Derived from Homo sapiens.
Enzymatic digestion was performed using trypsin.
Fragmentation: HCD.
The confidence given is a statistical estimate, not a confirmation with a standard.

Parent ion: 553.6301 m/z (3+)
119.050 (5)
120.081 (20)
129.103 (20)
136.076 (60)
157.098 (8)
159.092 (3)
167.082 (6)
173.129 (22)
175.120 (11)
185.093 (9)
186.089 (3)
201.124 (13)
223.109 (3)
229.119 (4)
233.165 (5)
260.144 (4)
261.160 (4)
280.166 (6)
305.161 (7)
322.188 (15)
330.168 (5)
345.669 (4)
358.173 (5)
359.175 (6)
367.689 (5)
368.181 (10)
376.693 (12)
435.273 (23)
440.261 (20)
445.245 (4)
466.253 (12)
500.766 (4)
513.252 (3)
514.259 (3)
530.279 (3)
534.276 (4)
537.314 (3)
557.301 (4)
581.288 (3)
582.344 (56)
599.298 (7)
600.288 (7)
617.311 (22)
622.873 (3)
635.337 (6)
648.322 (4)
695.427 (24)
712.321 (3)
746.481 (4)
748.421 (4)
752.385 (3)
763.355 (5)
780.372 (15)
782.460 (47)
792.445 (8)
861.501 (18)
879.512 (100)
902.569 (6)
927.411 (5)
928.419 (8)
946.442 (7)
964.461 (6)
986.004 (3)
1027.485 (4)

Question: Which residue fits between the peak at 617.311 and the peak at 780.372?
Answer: The spacing of 163.061 matches tyrosine (Y), whose residue mass is 163.063.

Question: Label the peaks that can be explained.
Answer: 175.120 [y1], 322.188 [y2], 435.273 [y3], 582.344 [y4], 695.427 [y5], 782.460 [y6], 879.512 [y7], 440.261 [y7(2+)], 260.144 [b2], 530.279 [b5], 617.311 [b6], 780.372 [b7], 964.461 [b9], 305.161 [y2-17], 861.501 [y7-18], 513.252 [b5-17], 599.298 [b6-18], 600.288 [b6-17], 763.355 [b7-17], 946.442 [b9-18], 129.103 [internal GV-28], 157.098 [internal GV], 167.082 [internal PS-18], 173.129 [internal SL-28], 185.093 [internal PS], 201.124 [internal SL], 233.165 [internal LF-28], 261.160 [internal LF], 358.173 [internal GVNS], 445.245 [internal PSLF], 120.081 [imm F], 136.076 [imm Y]

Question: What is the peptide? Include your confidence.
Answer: MKGVNSYPSLFIFR (0.98)